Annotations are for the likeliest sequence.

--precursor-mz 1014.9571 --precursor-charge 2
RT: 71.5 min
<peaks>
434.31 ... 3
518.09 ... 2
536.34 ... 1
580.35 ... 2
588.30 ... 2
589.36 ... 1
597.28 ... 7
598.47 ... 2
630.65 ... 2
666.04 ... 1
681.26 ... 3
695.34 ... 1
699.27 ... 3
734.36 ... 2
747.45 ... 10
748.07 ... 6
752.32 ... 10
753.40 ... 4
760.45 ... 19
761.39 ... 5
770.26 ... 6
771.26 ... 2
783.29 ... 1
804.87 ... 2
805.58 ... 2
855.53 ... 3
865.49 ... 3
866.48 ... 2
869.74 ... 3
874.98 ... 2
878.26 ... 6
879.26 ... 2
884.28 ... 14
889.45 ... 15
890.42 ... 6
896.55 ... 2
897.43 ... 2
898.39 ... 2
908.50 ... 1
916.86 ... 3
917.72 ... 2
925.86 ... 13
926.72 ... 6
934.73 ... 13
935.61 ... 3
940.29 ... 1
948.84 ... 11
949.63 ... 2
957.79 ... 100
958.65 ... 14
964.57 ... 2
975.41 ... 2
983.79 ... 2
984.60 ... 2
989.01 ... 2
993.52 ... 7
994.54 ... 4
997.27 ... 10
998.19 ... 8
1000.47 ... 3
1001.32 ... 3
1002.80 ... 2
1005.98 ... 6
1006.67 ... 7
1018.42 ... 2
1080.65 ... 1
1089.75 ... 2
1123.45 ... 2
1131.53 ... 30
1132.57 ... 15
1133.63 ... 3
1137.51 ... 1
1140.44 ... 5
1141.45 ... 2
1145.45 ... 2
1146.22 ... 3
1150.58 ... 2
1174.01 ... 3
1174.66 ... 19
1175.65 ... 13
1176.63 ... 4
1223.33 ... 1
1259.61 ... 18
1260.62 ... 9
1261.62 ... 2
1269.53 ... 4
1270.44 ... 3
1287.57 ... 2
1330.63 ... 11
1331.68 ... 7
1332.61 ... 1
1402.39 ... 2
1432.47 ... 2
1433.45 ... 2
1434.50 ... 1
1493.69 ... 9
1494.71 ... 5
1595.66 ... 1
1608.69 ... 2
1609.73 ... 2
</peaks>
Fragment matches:
y(3): 434.31
y(4): 597.28
y(4) 13C: 598.47
b(6)-H2O: 681.26
b(6): 699.27
y(11)++: 747.45
b(7)-H2O: 752.32
b(7)-H2O 13C: 753.40
y(5): 760.45
y(5) 13C: 761.39
b(7): 770.26
b(7) 13C: 771.26
y(12)++: 804.87
y(14)++: 884.28
y(6): 889.45
y(6) 13C: 890.42
y(15)++: 957.79
b(9)-H2O: 993.52
y(7)-H2O: 1000.47
prec-H2O++: 1005.98
y(8): 1131.53
y(8) 13C: 1132.57
b(10): 1140.44
b(10) 13C: 1141.45
y(9): 1259.61
y(9) 13C: 1260.62
b(11): 1269.53
b(11) 13C: 1270.44
y(10): 1330.63
y(10) 13C: 1331.68
y(11): 1493.69
y(11) 13C: 1494.71
y(12): 1608.69
y(12) 13C: 1609.73
Possible peptides:
  DFGTDYAKLEEYYMQR (99%)
Chemical formula: C91H129N21O30S
Calculated mass: 2027.8935 Da
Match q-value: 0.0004
Stretches of unproven order: G3-T4, L9-E10, M14-R16

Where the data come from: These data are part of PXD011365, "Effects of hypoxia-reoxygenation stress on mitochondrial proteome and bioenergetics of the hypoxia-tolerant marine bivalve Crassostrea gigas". Sample species: Magallana gigas. The sample: material: gill mitochondria. Digested with trypsin. Fragmentation: CID. The fragment scans are low resolution (about ±0.5 m/z).